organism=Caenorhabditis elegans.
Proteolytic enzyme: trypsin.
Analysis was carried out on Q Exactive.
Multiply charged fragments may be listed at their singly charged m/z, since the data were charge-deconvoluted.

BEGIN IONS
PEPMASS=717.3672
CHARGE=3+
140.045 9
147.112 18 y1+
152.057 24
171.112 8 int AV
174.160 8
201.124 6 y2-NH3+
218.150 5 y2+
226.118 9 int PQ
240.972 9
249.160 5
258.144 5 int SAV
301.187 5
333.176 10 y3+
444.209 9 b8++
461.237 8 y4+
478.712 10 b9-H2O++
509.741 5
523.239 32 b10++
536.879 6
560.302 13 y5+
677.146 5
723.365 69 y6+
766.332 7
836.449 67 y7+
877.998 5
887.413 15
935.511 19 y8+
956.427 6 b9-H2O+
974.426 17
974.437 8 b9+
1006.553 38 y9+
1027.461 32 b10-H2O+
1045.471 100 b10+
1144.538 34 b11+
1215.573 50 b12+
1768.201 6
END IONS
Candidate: AGRPQFDDSAVAVIYVQDAK (confident)
Modifications: none
Elemental formula: C95H148N26O31
Explained intensity: 81%
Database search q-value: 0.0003
Protein match: Activating signal cointegrator 1 complex subunit 3 (CELE_Y54E2A.4, Q9XWI1)
Location: 1546-1565
Taxon: Caenorhabditis elegans
Measured neutral mass: 2149.080 Da
Residues whose order the peaks leave open: A1-D8